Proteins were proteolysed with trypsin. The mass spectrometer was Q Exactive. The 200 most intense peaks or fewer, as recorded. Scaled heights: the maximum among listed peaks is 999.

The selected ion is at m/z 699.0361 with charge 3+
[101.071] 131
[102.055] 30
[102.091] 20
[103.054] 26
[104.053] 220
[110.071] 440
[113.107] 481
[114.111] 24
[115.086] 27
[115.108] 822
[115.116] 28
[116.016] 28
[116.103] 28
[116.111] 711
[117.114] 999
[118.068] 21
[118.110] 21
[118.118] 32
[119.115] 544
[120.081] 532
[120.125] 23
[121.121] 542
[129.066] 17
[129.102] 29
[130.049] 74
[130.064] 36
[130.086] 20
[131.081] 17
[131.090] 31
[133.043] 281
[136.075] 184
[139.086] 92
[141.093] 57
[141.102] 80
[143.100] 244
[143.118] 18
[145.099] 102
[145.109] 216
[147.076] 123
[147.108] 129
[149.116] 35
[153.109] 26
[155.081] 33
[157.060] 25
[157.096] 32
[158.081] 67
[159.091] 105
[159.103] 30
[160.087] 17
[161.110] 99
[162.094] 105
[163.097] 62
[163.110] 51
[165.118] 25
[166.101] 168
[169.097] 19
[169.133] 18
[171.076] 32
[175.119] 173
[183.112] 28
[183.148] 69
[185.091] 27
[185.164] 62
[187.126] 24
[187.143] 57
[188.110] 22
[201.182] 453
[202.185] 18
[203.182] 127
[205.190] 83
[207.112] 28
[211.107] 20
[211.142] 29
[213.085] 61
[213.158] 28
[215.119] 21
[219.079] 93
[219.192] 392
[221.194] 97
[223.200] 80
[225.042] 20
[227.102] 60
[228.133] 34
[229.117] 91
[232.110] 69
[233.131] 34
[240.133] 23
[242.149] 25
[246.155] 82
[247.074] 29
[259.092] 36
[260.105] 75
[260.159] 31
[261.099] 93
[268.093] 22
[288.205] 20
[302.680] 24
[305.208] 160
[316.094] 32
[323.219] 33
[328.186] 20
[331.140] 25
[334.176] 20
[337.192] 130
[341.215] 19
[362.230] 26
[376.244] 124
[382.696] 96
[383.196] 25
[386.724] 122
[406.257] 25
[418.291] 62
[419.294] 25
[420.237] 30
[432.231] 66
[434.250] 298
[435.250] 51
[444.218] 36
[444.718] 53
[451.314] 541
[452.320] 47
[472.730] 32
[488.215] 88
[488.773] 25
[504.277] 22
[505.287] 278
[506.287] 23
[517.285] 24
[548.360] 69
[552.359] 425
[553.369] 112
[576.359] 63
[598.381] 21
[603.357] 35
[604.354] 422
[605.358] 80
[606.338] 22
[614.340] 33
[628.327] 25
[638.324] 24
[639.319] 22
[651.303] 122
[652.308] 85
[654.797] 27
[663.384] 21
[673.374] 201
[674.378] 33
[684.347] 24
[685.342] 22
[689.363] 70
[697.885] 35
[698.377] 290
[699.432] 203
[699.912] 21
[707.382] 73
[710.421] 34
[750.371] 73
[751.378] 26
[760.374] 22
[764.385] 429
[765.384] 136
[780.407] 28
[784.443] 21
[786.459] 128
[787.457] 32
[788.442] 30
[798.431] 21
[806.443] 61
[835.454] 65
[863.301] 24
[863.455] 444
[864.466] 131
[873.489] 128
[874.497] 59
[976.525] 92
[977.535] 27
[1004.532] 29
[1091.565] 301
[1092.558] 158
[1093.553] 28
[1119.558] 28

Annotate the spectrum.
102.055 is imm(E); 104.053 is imm(M); 113.107 is reporter ion; 114.111 is reporter ion; 115.108 is reporter ion; 115.116 is reporter ion; 116.103 is reporter ion; 116.111 is reporter ion; 117.114 is reporter ion; 118.110 is reporter ion; 118.118 is reporter ion; 119.115 is reporter ion; 121.121 is reporter ion; 133.043 is imm(C(cam)); 305.208 is cleaved tag; 328.186 is internal VID; 331.140 is internal AVC[+57.0215]; 341.215 is y3-H2O^2; 406.257 is a1; 434.250 is b1; 435.250 is b1 13C; 451.314 is y1; 452.320 is y1 13C; 488.215 is internal C[+57.0215]VID; 505.287 is b2; 506.287 is b2 13C; 552.359 is y2; 576.359 is a3; 604.354 is b3; 605.358 is b3 13C; 764.385 is b4; 765.384 is b4 13C; 786.459 is y4; 787.457 is y4 13C; 835.454 is a5; 863.455 is b5; 864.466 is b5 13C; 873.489 is y5; 874.497 is y5 13C; 976.525 is b6; 977.535 is b6 13C; 1004.532 is y6; 1091.565 is b7; 1092.558 is b7 13C; 1093.553 is b7 13C2; 1119.558 is y7

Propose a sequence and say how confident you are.
1) [+304.2054]-EAVC[+57.0215]VIDMSSFTK[+304.2054], confident

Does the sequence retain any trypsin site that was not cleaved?
Zero.

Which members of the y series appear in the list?
y1, y2, y4, y5, y6 and y7.